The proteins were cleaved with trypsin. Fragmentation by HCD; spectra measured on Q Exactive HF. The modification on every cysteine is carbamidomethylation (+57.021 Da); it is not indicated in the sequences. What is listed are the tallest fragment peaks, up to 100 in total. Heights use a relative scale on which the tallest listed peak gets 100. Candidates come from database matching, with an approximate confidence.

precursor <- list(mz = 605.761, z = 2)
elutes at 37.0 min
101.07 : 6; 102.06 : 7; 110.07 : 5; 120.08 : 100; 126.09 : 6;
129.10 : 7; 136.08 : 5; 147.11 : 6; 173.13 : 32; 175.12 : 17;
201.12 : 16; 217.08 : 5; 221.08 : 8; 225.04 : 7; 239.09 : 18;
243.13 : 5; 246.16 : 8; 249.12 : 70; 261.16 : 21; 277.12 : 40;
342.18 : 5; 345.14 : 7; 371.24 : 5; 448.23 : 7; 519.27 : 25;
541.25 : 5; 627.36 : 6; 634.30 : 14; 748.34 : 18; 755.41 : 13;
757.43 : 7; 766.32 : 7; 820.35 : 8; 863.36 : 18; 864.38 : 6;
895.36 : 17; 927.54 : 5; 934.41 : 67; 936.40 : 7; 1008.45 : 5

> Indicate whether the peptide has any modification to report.
No, nothing to report.

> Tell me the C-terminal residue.
Arginine [R].

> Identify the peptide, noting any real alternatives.
#1 FEADNDAAMAR (99%)

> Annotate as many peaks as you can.
102.06 = imm. E | 120.08 = imm. F | 175.12 = y1 | 246.16 = y2 | 249.12 = a2 | 277.12 = b2 | 448.23 = y4 | 519.27 = y5 | 634.30 = y6 | 748.34 = y7 | 863.36 = y8 | 934.41 = y9

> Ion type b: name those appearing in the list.
b2.

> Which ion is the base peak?
m/z 120.08 is due to imm. F, that is, the immonium ion of phenylalanine.